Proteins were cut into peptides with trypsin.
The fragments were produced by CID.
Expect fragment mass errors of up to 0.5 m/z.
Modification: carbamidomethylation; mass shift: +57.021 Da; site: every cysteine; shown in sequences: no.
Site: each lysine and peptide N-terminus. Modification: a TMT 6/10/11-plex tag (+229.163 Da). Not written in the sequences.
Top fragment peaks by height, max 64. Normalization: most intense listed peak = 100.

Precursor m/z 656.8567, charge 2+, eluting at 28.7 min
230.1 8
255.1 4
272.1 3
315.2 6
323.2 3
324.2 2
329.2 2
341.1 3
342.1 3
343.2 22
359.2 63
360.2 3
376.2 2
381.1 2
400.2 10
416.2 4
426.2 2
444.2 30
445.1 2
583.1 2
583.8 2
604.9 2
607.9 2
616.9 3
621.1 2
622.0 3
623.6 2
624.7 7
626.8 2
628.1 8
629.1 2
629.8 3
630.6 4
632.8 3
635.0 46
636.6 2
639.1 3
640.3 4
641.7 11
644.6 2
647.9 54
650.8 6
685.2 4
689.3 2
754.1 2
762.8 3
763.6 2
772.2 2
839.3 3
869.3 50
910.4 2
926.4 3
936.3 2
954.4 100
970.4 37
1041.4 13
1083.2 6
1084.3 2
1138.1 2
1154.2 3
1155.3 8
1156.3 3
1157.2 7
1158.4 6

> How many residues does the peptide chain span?
Number of residues: 10.

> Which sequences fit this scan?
{"LTPSPNDSPR": "very high, 99%"}

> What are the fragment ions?
272.1: y2, 359.2: y3, 685.2: y6, 869.3: y8, 970.4: y9, 343.2: b1, 444.2: b2, 628.1: b4, 839.3: b6, 954.4: b7, 1041.4: b8, 255.1: y2-NH3, 341.1: y3-H2O, 426.2: b2-H2O, 315.2: a1, 416.2: a2, 926.4: a7, 647.9: prec-H2O 2+, 360.2: y3 isotope, 445.1: b2 isotope, 629.1: b4 isotope